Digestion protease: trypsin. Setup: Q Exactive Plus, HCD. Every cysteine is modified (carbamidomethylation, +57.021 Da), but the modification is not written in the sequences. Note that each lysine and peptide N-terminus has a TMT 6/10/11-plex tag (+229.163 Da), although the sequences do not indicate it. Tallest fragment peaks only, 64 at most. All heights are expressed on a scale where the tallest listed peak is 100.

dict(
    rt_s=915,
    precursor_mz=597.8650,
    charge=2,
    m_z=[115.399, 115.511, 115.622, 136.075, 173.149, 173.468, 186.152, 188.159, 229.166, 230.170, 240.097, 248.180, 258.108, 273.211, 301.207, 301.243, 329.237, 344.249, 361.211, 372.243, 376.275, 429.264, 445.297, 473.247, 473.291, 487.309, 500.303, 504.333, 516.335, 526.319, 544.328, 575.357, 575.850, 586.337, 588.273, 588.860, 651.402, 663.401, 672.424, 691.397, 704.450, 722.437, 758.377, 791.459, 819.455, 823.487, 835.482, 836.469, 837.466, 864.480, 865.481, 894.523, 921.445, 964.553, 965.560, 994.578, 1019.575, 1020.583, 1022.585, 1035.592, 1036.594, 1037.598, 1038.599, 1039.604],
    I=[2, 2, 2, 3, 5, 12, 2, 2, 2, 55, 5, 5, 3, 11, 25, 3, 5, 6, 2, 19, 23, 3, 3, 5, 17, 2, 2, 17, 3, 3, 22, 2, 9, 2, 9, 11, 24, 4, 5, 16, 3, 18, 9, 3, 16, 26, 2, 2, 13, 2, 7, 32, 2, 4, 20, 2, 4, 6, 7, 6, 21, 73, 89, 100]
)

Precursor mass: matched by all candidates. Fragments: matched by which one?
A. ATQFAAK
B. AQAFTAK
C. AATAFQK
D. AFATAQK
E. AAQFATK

C; AATAFQK.

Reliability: 99%
Fragment matches: 230.170 cleaved tag, 273.211 a1, 301.207 b1, 344.249 a2, 372.243 b2, 376.275 y1, 445.297 a3, 473.291 b3, 487.309 y2-NH3, 504.333 y2, 516.335 a4, 526.319 b4-H2O, 544.328 b4, 588.860 p-H2O(2+), 651.402 y3, 663.401 a5, 691.397 b5, 722.437 y4, 791.459 a6, 819.455 b6, 823.487 y5, 894.523 y6